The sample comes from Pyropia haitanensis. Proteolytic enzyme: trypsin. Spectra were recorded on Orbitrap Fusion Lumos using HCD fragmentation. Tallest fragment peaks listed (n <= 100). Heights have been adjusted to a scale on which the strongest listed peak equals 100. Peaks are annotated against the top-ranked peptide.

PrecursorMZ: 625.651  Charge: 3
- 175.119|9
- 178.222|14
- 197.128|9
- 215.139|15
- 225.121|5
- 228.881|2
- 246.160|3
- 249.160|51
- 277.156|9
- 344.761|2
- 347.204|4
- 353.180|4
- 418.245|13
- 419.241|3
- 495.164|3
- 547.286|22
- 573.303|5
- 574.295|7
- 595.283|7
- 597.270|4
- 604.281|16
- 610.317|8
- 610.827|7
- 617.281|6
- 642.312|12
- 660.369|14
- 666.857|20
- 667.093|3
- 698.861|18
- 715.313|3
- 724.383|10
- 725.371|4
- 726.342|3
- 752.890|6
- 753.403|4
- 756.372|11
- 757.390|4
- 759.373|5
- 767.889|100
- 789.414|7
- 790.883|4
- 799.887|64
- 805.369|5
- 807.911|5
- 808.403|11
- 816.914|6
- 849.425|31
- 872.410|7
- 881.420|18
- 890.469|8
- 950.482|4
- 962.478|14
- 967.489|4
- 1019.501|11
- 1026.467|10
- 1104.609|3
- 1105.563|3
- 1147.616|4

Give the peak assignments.
ion	m/z
y1 +R	175.12
y2 +A	246.16
y3 +T	347.20
y4 +A	418.25
y5 +E	547.29
y6 +I	660.37
y7 +E	789.41
y8 +T	890.47
y9 +E	1019.50
y10 +K	1147.62
y10²⁺	574.30
y13²⁺ +DEL	752.89
y14²⁺ +Q	816.91
y14-H2O²⁺	807.91
y14-NH3²⁺	808.40
b2-H2O	225.12
b3-H2O	353.18
b8-H2O	967.49
b13-NH3²⁺	756.37
a2	215.14

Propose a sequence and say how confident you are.
ELQDELKETEIEATAR
P(correct): 99%

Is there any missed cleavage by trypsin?
1 altogether: after K7.

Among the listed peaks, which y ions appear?
y1, y2, y3, y4, y5, y6, y7, y8, y9, y10, y13 and y14.